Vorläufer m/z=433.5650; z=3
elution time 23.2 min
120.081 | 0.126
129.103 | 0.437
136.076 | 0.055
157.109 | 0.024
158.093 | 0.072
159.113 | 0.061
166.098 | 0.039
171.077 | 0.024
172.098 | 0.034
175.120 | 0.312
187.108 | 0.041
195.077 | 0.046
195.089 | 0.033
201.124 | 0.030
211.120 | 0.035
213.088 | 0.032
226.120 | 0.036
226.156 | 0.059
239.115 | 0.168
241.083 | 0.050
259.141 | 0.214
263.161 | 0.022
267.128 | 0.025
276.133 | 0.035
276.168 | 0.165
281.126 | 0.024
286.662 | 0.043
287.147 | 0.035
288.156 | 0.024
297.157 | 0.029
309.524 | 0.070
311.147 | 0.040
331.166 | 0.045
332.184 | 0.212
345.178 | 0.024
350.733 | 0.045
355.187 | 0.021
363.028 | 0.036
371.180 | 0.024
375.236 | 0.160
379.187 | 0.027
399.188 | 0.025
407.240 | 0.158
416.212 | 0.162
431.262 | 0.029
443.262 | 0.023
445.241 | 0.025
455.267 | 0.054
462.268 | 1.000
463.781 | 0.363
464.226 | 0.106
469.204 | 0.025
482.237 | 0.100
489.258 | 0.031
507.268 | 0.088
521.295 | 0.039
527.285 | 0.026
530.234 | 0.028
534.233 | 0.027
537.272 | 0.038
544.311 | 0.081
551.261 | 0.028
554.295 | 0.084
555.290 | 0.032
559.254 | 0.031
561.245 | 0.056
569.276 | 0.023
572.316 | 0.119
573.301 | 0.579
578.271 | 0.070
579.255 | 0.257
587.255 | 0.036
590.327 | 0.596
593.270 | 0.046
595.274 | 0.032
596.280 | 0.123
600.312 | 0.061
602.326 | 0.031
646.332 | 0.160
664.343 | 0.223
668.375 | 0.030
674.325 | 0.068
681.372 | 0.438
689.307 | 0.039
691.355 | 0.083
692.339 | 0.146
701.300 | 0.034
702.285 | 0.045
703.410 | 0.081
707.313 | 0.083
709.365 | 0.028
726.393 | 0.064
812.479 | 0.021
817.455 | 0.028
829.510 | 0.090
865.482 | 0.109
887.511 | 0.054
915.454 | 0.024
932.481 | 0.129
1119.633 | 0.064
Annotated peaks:
- 175.12: y1+
- 276.17: y2+
- 375.24: y3+
- 462.27: y4+
- 590.33: y5+
- 703.41: y6+
- 817.46: y7+
- 932.48: y8+
- 239.12: b2+
- 482.24: b4+
- 596.28: b5+
- 709.37: b6+
- 355.19: b6++
- 157.11: y1-H2O+
- 158.09: y1-NH3+
- 259.14: y2-NH3+
- 445.24: y4-NH3+
- 572.32: y5-H2O+
- 573.30: y5-NH3+
- 286.66: y5-H2O++
- 915.45: y8-NH3+
- 464.23: b4-H2O+
- 578.27: b5-H2O+
- 579.26: b5-NH3+
- 691.36: b6-H2O+
- 692.34: b6-NH3+
- 211.12: a2+
- 681.37: a6+
- 159.11: internal SV-CO
- 187.11: internal SV
- 201.12: internal VT
- 288.16: internal SVT
- 345.18: internal TKD
- 416.21: internal QSVT
Rank 1: HTKDNLQSVTR
Estimated probability: 99%
Other possibilities: n/a
Mods: none; Molecular formula: C53H91N19O19; Precursor error: -0.5 ppm; Matched intensity: 57%; Bond coverage: 9 of 10; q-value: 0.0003; Protein: Regulator of G-protein signaling 3 (RGS3, P49796); Protein's organism: Homo sapiens; Precursor neutral mass: 1297.673 Da; Stretches of unproven order: H1-T2

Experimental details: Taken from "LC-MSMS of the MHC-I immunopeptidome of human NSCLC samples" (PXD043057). Organism(s): Homo sapiens. Conditions of this sample: material: lung tumor tissue; clinical group: non-small cell lung carcinoma; extract: MHC class I immunoprecipitation (W6/32), eluted peptides. The spectra come from peptides that were not subjected to protease digestion. Source instrument: orbitrap.